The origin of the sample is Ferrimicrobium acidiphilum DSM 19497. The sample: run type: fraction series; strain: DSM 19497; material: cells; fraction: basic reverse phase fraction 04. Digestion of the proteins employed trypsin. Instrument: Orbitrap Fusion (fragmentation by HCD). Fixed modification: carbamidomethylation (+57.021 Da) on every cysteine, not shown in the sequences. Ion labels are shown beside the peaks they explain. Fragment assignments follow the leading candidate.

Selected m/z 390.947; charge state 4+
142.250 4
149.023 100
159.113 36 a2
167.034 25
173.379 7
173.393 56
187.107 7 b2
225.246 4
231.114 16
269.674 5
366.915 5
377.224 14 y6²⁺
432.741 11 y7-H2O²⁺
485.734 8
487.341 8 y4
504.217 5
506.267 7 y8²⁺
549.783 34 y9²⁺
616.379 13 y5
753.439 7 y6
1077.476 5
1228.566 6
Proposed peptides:
1. SVEFSEEHEALRK, 99%
Modifications: none | Formula: C67H105N19O24 | Cleavages seen: 6 of 12 | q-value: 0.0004 | Protein match: Acyl-CoA dehydrogenase (mmgC1, A0A0D8FYY9) | Residues: 2-14 | Taxon: Ferrimicrobium acidiphilum